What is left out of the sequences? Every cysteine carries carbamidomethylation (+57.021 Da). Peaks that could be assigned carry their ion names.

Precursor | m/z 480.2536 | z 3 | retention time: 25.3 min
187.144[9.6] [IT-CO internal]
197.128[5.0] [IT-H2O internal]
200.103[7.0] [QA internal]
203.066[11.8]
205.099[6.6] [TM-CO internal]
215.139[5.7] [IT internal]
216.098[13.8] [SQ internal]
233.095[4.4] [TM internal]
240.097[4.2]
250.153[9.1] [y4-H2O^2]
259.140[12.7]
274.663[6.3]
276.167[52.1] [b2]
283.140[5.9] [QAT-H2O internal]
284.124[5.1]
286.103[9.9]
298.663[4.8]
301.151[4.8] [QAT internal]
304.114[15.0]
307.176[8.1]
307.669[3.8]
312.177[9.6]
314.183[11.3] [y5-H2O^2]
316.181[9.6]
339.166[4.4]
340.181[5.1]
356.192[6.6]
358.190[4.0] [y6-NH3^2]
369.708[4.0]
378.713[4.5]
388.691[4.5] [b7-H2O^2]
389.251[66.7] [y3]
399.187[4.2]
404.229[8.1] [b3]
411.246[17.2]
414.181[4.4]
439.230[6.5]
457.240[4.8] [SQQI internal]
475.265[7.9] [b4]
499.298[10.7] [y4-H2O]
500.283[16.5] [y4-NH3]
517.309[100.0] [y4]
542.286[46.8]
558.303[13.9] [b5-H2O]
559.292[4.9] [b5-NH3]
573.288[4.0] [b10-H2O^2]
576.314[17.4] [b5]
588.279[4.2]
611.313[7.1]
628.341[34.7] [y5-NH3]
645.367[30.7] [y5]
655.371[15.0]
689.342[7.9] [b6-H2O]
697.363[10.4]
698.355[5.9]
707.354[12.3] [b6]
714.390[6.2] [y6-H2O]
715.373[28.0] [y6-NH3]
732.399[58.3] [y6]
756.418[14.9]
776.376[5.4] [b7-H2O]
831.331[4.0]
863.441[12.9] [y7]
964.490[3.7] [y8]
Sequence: FKQATMSQQITR - 99%
Calculated mass: 1437.7398 Da
Mass error: -0.6 ppm
Backbone bonds with an ion: 8 of 11
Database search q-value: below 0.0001
Protein match: Vacuolar ATP synthase subunit e-like protein (CTHT_0012830, G0S198)
Residues: 65-76
Organism: Chaetomium thermophilum
Neutral mass: 1437.739 Da
Order not shown by the fragments: F1-K2, I10-R12

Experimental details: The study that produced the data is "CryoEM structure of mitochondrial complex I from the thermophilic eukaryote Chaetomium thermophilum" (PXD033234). The sample was taken from Thermochaetoides thermophila. Sample details: material: purified mitochondrial complex I. The sample was digested using trypsin. Note that the data were acquired on Orbitrap Fusion Lumos with HCD fragmentation.